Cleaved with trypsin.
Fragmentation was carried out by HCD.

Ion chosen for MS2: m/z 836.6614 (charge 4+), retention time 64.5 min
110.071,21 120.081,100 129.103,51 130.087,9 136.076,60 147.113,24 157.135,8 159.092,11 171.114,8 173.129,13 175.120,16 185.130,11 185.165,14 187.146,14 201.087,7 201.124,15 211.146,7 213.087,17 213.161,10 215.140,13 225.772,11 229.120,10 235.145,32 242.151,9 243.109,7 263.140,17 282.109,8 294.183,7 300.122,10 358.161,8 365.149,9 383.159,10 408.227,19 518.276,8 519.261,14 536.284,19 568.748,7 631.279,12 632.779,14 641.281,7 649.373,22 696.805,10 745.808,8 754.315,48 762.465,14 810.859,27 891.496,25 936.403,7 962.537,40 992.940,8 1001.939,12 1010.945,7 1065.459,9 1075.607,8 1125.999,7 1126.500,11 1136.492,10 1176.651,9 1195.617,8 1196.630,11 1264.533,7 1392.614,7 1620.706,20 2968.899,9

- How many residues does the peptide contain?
  It has 30 residues.

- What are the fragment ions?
  147.113 (y1 +K), 294.183 (y2 +F), 408.227 (y3 +N), 536.284 (y4 +Q), 649.373 (y5 +I), 762.465 (y6 +L), 891.496 (y7 +E), 962.537 (y8 +A), 1075.607 (y9 +I), 1176.651 (y10 +T), 229.120 (b2 +LD), 936.403 (b9), 1065.459 (b10 +E), 1136.492 (b11 +A), 568.748 (b11^2+), 1264.533 (b12 +Q), 632.779 (b12^2+), 1392.614 (b13 +Q), 696.805 (b13^2+), 754.315 (b14^2+ +D), 1620.706 (b15 +L), 810.859 (b15^2+), 1010.945 (b19^2+), 129.103 (y1-H2O), 130.087 (y1-NH3), 518.276 (y4-H2O), 519.261 (y4-NH3), 1195.617 (y21-H2O^2+), 745.808 (b14-NH3^2+), 1001.939 (b19-H2O^2+), 1125.999 (b21-H2O^2+), 1126.500 (b21-NH3^2+), 201.124 (a2), 157.135 (internal IA-CO), 185.130 (internal IA), 187.146 (internal TI-CO), 201.087 (internal AE), 211.146 (internal LP), 213.087 (internal PD), 215.140 (internal TI), 242.151 (internal IQ), 243.109 (internal QN), 282.109 (internal PDS-H2O), 300.122 (internal PDS), 110.071 (imm H), 120.081 (imm F)

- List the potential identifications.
  LDGM[+15.9949]HSHAAEAQQDLPDSTFTIAELIQNFK
P(correct): 90%

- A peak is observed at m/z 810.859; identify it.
  m/z 810.859 is labelled b15^2+, which refers to the first 15 residues (LDGMHSHAAEAQQDL), charge 2+.

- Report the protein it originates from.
  Peroxidase (LOC123110643, A0A3B5YT02), residues 149 to 178; it is shared, with other genes numbering 1.

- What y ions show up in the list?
  y1, y2, y3, y4, y5, y6, y7, y8, y9 and y10.